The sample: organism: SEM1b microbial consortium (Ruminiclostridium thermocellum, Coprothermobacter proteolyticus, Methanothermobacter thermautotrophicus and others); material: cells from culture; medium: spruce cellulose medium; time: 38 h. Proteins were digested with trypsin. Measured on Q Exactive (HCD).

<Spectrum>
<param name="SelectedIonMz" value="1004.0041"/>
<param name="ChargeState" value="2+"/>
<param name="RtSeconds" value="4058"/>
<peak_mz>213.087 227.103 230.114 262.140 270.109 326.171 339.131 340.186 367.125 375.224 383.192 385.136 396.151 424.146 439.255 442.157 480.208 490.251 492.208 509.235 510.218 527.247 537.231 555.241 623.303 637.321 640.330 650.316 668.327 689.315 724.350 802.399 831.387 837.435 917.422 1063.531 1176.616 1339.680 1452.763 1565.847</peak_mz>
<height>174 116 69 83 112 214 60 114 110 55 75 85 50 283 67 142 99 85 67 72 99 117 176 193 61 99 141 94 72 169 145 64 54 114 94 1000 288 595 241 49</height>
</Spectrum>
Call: GN[Deamidated]GPDLIYLPELSFDIDK
Conf.: strong, 95%
Monoisotopic mass: 2005.9884 Da
Precursor mass error: +2.6 ppm
Matched intensity: 86%
Backbone bonds with an ion: 11 of 17
From protein: Pyrophosphate--fructose 6-phosphate 1-phosphotransferase (pfp, A3DCA6)
Residues: 207-224
Observed mass: 2005.994 Da
Residues the ladder does not order: G1-D5, P10-E11, D17-K18
Ions assigned:
- 213.087: internal PD
- 227.103: internal PE
- 262.140: y2
- 270.109: internal N[Deamidated]GP
- 326.171: internal PDL
- 340.186: internal LPE
- 375.224: y3
- 383.192: internal GPDL
- 385.136: internal N[Deamidated]GPD
- 424.146: b5-H2O
- 439.255: internal PDLI
- 442.157: b5
- 490.251: y4
- 527.247: a6
- 537.231: b6-H2O
- 555.241: b6
- 637.321: y5
- 640.330: a7
- 650.316: b7-H2O
- 668.327: b7
- 689.315: internal PELSFD
- 724.350: y6
- 831.387: b8
- 837.435: y7
- 1063.531: y9
- 1176.616: y10
- 1339.680: y11
- 1452.763: y12
- 1565.847: y13